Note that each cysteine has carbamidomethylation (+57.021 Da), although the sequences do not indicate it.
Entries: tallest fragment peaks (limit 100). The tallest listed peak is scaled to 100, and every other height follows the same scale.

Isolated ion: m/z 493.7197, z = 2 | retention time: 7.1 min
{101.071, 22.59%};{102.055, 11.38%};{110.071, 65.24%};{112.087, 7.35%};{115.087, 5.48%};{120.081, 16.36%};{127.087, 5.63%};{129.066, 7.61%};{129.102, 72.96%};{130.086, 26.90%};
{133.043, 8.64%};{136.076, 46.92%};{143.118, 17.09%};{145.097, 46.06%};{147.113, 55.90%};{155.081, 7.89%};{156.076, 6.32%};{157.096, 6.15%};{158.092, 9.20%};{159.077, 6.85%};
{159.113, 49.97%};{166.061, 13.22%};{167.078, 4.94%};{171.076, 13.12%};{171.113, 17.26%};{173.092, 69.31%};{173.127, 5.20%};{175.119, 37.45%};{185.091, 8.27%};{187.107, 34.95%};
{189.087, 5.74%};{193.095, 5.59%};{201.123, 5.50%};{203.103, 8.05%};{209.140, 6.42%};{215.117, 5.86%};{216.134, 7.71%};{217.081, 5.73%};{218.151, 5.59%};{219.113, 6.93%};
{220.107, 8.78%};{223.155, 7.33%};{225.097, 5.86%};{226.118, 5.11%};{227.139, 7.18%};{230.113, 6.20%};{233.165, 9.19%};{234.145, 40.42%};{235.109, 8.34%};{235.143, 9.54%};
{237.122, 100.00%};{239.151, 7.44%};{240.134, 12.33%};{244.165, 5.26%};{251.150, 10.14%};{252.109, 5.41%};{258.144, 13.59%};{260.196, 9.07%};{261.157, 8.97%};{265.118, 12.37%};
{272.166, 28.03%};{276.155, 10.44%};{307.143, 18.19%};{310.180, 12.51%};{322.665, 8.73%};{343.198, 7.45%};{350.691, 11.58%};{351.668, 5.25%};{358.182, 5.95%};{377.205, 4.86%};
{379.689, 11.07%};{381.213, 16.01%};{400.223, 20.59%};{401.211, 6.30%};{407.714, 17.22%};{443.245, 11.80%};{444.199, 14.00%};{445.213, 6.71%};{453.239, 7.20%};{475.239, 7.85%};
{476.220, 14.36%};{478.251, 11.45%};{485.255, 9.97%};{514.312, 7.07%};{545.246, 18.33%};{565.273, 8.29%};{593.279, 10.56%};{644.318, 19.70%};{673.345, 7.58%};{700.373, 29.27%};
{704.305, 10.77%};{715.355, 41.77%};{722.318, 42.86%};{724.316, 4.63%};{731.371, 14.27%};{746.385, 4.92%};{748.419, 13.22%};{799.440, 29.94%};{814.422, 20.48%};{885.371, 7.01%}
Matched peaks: 147.113 is y1, 276.155 is y2, 377.205 is y3, 478.251 is y4, 593.279 is y5, 722.318 is y6, 265.118 is b2, 129.102 is y1-H2O, 130.086 is y1-NH3, 258.144 is y2-H2O, 704.305 is y6-H2O, 237.122 is a2, 102.055 is immonium E, 136.076 is immonium Y
Candidate sequences:
1. TYEDTTEK | 99%
Mods: none
Calculated mass: 985.4240 Da
Precursor error: +0.8 ppm
Matched intensity: 27%
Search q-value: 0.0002
Likely co-fragmented peptide: TAVAVTHCK, 2+, precursor 493.76. Ions: 173.092 is b2, 307.143 is y2, 343.198 is b4, 444.199 is y3, 545.246 is y4, 644.318 is y5, 715.355 is y6, 814.422 is y7

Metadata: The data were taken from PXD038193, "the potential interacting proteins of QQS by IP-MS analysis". The sample was taken from Arabidopsis thaliana. Recorded for this sample: material: anthers; time: flower stage 12-15; genotype: wild type; extract: anti-FLAG immunoprecipitation. Protease for the digest: trypsin. Precursors were fragmented using HCD; instrument: LTQ.